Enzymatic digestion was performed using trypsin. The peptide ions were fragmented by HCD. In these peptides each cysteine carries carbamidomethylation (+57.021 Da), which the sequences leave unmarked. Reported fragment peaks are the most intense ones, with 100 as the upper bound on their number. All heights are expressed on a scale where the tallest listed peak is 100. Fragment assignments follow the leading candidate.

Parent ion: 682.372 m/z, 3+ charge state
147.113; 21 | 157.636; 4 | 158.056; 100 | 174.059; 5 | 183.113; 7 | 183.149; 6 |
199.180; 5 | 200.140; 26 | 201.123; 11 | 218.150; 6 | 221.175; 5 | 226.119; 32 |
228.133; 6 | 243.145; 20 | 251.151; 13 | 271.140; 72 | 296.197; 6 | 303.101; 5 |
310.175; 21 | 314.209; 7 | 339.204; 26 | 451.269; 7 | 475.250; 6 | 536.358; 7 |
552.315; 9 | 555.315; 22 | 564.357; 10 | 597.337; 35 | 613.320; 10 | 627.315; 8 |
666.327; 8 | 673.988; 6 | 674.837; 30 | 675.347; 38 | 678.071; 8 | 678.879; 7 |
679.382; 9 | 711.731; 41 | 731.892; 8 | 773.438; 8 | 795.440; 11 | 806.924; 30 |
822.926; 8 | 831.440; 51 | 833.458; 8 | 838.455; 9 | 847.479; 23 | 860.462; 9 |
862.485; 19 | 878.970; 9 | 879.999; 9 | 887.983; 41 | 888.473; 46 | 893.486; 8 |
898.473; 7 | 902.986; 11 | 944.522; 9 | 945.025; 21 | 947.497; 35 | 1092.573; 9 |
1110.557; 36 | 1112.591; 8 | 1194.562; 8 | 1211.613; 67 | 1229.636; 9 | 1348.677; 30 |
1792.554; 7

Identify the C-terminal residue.
K, lysine.

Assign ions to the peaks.
147.113 y1, 310.175 y2, 773.438 y6, 860.462 y7, 947.497 y8, 1110.557 y9, 1211.613 y10, 1348.677 y11, 674.837 y11++, 831.440 y14++, 887.983 y15++, 944.522 y16++, 158.056 b1, 271.140 b2, 1194.562 y10-NH3, 666.327 y11-NH3++, 822.926 y14-NH3++, 878.970 y15-H2O++, 243.145 a2, 183.113 int. LS-H2O, 200.140 int. LN-CO, 201.123 int. LS, 228.133 int. LN, 251.151 int. LH, 296.197 int. ILS-H2O, 314.209 int. ILS, 451.269 int. SILH, 945.025 y16++ 13C

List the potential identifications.
[+43.0058]-NILSILHTYSSLNHVYK
Estimated probability: 90%

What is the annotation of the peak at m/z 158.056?
The ion at m/z 158.056 is b1, corresponding to the first residue (N), charge 1+.

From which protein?
FAST kinase domain-containing protein 2, mitochondrial (FASTKD2, Q9NYY8), residues 455 to 471.